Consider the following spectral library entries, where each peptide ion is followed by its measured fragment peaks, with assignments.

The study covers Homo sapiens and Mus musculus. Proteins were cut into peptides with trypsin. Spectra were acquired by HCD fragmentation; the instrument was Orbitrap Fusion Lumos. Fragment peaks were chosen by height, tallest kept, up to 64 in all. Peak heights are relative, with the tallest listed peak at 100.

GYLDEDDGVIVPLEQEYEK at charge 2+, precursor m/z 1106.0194
1035.498 : 100.0 <y8>
1134.566 : 31.9 <y9>
1247.649 : 31.7 <y10>
880.940 : 12.5
766.894 : 11.4
597.289 : 9.0 <internal PLEQE>
193.097 : 8.7 <a2>
1403.737 : 8.6 <y12>
178.273 : 7.4
825.362 : 7.1 <y6>
964.390 : 6.6 <b9>
946.379 : 6.4 <b9-H2O>
178.283 : 6.0
221.092 : 6.0 <b2>
1634.796 : 5.6 <y14 isotope>
889.392 : 5.5
696.322 : 5.0 <y5>
449.203 : 4.8 <b4>
1518.763 : 4.6 <y13>
1077.471 : 4.5 <b10>
760.350 : 4.5 <internal PLEQEY>
387.151 : 4.4 <internal EQE>
647.335 : 4.3
439.219 : 4.3 <y3>
631.220 : 4.0
1633.786 : 3.9 <y14>
245.077 : 3.9 <internal DE>
1017.485 : 3.9 <y8-H2O>
893.472 : 3.8
568.262 : 3.7 <y4>
340.187 : 3.5 <internal PLE>
468.246 : 3.4 <internal PLEQ>
790.287 : 3.3 <b7-H2O>
744.306 : 3.2
550.251 : 3.1 <y4-H2O>
334.176 : 3.1 <b3>
847.309 : 3.1 <b8-H2O>
1087.051 : 3.1
862.343 : 3.1
693.273 : 3.0 <b6>
936.394 : 2.9 <a9>
360.104 : 2.6 <internal DED>
516.193 : 2.6
988.457 : 2.6
1346.719 : 2.5 <y11>
578.245 : 2.4 <b5>
1450.761 : 2.4
679.294 : 2.4 <y5-NH3>
1449.766 : 2.4
147.113 : 2.2 <y1>
613.208 : 2.2
358.160 : 2.2 <internal LDE>
500.236 : 2.2 <internal LEQE>
865.320 : 2.1 <b8>
276.155 : 2.1 <y2>
1059.468 : 2.1 <b10-H2O>
645.235 : 2.0
1086.547 : 2.0
1878.839 : 1.9
1093.585 : 1.9
938.450 : 1.9 <y7>
918.381 : 1.9
1877.861 : 1.8 <y16>
1176.533 : 1.8 <b11>
ID confidence: confident

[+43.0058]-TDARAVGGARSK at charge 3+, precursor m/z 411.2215
544.302 : 100.0 <y11^2>
486.788 : 61.2 <y10^2>
575.325 : 57.3 <y6>
480.254 : 18.8
396.886 : 14.6
558.262 : 14.6 <b5>
422.741 : 13.7
288.167 : 12.8 <y6^2>
293.669 : 10.9
518.304 : 10.5 <y5>
535.790 : 9.9 <y11-NH3^2>
347.685 : 9.1
324.861 : 8.5 <y10^3>
541.236 : 8.3 <b5-NH3>
478.275 : 7.9 <y10-NH3^2>
447.231 : 7.5
515.257 : 6.4
535.296 : 5.9 <y11-H2O^2>
145.061 : 5.9 <b1>
379.212 : 5.8
390.883 : 5.4
607.815 : 5.1
451.269 : 4.9 <y9^2>
470.199 : 4.9 <b4-NH3>
217.082 : 4.8
259.656 : 4.8 <y5^2>
487.226 : 4.7 <b4>
405.547 : 4.3 <p-NH3^3>
178.280 : 4.1
339.055 : 3.9
745.431 : 3.8 <y8>
258.132 : 3.8
530.268 : 3.8 <a5>
171.076 : 3.6
485.284 : 3.6
336.202 : 3.6
543.768 : 3.5
189.087 : 3.3
674.391 : 3.2 <y7>
405.218 : 3.1 <p-H2O^3>
370.256 : 3.1
199.071 : 3.0
242.077 : 2.8 <b2-H2O>
558.302 : 2.8 <y6-NH3>
378.900 : 2.6
461.282 : 2.6 <y4>
403.219 : 2.5
477.782 : 2.3 <y10-H2O^2>
299.183 : 2.3 <internal ARA>
244.135 : 2.3
497.247 : 2.2
147.113 : 2.2 <y1>
425.807 : 2.2
557.315 : 2.1 <y6-H2O>
530.779 : 2.1
438.719 : 2.1
222.614 : 2.1
284.664 : 2.0
357.553 : 2.0
614.325 : 2.0
303.179 : 1.8
373.222 : 1.8 <y8^2>
414.209 : 1.8 <internal DARA>
552.282 : 1.8
ID confidence: probable